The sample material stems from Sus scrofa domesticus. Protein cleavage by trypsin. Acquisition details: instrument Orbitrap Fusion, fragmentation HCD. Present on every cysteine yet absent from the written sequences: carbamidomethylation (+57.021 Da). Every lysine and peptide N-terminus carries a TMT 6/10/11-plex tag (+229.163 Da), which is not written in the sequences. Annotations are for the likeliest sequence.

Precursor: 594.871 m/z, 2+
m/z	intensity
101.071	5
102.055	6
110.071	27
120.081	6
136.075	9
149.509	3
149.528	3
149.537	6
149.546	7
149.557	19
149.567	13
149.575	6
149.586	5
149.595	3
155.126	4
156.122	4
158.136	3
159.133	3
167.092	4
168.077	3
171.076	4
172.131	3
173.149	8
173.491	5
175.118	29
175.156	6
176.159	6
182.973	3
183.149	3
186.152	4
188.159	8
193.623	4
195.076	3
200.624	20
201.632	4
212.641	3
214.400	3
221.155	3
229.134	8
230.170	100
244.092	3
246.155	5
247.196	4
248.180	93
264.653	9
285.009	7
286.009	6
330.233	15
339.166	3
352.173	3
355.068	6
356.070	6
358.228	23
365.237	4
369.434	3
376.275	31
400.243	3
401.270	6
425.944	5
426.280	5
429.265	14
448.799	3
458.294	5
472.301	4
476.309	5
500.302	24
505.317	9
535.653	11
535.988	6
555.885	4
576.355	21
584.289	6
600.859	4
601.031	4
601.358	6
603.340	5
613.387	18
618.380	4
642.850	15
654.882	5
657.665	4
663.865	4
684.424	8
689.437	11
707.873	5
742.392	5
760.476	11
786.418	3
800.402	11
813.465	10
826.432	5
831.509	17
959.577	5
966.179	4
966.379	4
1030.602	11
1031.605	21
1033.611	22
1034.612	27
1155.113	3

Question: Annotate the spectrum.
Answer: {"whole tag": 230.17, "y1+": 376.28, "b3+": 500.30, "b1+": 358.23, "y3+": 576.36, "b4+": 613.39, "y6+": 831.51, "a1+": 330.23, "b2+": 429.27, "y4+": 689.44, "y5+": 760.48, "b6+": 813.47, "y2+": 505.32, "b5+": 684.42, "imm. E": 102.06, "a2+": 401.27, "imm. Q": 101.07}

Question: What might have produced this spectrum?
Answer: {"QAAIAEK": "99%"}